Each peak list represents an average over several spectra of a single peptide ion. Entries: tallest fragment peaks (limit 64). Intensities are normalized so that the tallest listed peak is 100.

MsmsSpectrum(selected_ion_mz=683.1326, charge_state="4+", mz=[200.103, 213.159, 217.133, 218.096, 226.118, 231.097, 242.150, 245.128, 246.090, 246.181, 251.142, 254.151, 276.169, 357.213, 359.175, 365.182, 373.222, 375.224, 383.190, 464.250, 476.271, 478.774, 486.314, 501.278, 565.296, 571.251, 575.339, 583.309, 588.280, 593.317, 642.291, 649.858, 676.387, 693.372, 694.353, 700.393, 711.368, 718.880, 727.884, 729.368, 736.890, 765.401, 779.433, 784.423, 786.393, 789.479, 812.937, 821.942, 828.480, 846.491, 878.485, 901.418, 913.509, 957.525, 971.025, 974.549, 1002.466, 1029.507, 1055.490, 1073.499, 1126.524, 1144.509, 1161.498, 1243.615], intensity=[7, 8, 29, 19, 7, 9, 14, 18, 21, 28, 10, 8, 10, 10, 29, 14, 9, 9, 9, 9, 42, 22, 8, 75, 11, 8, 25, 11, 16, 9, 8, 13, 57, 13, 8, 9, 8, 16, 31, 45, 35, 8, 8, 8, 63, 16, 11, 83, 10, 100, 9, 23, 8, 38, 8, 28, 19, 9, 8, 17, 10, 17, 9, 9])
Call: PFKLEDVREALSSIGIQGLTVTEVK 99%
Monoisotopic mass: 2728.5011 Da
Bonds covered: 15 of 24
Taxon: Escherichia coli
Order taken from the database: P1-F2, L4-A10, I14-G15, V24-K25
Peak identities: 217.133 (a2), 231.097 (int. TE), 242.150 (int. IQ), 245.128 (b2), 246.181 (y2), 276.169 (int. FK), 357.213 (y3-18), 373.222 (b3), 375.224 (y3), 476.271 (y4), 478.774 (y9-18(2+)), 575.339 (y5), 593.317 (b10(2+)), 649.858 (b11(2+)), 676.387 (y6), 693.372 (b12(2+)), 727.884 (b13-18(2+)), 736.890 (b13(2+)), 784.423 (b14-18(2+)), 812.937 (b15-18(2+)), 821.942 (b15(2+)), 828.480 (y8-18), 846.491 (y8), 878.485 (b16(2+)), 957.525 (y9-17), 971.025 (b18(2+)), 974.549 (y9)

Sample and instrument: The specimen is from Escherichia coli. Frag. method: HCD.